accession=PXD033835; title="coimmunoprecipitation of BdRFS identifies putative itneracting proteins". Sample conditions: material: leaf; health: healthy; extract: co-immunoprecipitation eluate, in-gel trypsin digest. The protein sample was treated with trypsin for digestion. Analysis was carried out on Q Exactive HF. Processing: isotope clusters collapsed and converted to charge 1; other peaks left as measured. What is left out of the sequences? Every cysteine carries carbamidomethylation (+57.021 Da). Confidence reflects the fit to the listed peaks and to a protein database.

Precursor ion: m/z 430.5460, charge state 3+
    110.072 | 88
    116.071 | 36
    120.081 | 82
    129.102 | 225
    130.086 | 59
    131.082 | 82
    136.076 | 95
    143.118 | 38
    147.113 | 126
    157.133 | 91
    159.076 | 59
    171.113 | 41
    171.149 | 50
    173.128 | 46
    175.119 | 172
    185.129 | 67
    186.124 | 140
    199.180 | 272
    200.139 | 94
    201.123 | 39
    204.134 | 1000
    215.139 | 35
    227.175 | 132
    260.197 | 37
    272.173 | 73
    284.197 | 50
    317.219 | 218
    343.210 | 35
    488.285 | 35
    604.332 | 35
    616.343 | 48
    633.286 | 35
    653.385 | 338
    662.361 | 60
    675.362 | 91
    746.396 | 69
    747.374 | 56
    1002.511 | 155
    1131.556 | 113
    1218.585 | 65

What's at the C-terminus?
That is arginine (R).

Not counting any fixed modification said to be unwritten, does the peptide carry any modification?
No, none to report.

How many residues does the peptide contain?
Residue count: 12.

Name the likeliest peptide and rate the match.
ASESFDGPRPAR
ID confidence: 0.99
Other candidates: none

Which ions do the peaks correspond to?
120.08 imm F; 131.08 a2; 159.08 b2; 175.12 y1; 343.21 y3; 653.39 y6; 1002.51 y9; 1131.56 y10; 1218.59 y11

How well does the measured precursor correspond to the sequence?
Computed m/z 430.5459, giving +0.1 ppm error.

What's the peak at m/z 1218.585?
The ion observed at m/z 1218.585 is y11. It represents the last 11 residues (SESFDGPRPAR), charge 1+.